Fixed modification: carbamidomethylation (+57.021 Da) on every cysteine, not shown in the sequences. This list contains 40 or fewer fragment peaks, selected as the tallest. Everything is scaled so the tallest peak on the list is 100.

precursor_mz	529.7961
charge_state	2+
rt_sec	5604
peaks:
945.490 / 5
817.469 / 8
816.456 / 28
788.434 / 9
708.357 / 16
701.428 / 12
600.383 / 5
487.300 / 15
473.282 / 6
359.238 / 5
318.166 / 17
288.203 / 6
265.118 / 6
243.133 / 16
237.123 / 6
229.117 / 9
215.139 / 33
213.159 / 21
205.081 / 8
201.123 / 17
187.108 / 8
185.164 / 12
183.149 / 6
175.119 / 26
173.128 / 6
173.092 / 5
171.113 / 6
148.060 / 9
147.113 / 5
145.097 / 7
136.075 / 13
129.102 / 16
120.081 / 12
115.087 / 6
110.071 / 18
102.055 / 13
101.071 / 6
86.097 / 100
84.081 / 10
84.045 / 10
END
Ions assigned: 175.119 y1, 288.203 y2, 359.238 y3, 487.300 y4, 600.383 y5, 701.428 y6, 816.456 y7, 945.490 y8, 243.133 b2, 215.139 a2, 84.045 imm. E-H2O, 86.097 imm. L/I, 101.071 imm. Q, 102.055 imm. E
Hits:
1) LEDTIQAIR - 99%
Mods: none; Chemical formula: C45H79N13O16; Calculated mass: 1057.5768 Da; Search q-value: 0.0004; Precursor neutral mass: 1057.578 Da; Residues the ladder does not order: none

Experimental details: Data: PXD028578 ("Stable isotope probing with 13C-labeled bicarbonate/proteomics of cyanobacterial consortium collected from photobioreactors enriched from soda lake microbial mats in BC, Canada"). The sample comes from Phormidium sp. OSCR. Sample details: material: cell pellet; treatment: 13C-bicarbonate (2% 13C); setting: stirred photobioreactor, 16:8 h light:dark. Protease: trypsin. Spectra were acquired by HCD fragmentation; the instrument was Q Exactive.